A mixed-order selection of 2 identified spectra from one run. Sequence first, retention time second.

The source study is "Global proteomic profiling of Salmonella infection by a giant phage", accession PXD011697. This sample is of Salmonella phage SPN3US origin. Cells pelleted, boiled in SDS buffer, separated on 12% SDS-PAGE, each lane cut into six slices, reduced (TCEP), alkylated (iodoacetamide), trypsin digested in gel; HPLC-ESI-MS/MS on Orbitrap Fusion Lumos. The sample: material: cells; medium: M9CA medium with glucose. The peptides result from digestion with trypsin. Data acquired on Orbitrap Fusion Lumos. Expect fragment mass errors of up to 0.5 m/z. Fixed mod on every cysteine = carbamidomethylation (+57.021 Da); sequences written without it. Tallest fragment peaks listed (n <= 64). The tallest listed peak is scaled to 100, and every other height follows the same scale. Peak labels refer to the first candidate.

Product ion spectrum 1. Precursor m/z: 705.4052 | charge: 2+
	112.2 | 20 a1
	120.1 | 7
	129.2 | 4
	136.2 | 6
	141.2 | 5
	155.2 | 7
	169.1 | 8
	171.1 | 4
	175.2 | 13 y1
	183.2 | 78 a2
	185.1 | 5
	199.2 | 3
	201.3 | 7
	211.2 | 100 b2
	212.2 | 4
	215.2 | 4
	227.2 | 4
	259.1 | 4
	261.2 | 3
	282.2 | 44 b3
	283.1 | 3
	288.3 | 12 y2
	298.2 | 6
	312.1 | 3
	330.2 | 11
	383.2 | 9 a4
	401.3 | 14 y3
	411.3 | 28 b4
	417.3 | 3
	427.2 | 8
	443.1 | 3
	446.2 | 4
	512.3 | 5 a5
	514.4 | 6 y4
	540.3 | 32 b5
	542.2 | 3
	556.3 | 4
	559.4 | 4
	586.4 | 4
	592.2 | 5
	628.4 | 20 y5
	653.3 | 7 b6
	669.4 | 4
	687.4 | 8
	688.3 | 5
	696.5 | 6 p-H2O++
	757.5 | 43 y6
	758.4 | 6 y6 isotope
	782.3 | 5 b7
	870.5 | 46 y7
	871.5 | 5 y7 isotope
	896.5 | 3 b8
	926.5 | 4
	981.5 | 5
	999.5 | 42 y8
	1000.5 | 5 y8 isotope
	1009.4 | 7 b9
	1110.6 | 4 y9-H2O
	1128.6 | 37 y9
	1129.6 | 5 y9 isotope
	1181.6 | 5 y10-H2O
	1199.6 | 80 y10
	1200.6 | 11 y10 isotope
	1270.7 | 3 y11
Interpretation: (+26.02)-IAAEEIENLLLR [90%]
Retention time: 108.4 min

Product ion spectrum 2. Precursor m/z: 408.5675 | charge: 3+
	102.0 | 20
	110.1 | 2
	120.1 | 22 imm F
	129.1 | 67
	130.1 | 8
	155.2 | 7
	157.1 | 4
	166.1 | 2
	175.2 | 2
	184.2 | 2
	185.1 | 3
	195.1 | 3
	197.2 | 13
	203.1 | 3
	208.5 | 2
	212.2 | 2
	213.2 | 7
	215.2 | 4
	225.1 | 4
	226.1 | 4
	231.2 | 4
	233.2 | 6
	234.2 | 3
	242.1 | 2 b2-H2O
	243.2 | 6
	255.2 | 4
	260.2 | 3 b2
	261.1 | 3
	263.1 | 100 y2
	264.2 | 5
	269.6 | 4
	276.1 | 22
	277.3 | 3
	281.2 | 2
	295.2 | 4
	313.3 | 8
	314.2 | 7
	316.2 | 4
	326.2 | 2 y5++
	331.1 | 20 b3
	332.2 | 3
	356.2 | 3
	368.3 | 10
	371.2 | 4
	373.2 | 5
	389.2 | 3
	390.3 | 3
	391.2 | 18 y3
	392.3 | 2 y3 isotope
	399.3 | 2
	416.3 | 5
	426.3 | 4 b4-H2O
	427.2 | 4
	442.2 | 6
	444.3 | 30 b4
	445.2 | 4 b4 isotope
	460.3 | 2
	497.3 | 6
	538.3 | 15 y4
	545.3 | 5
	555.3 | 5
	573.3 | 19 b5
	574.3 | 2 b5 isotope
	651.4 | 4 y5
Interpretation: KMALELFKPF [99%]
Retention time: 86.1 min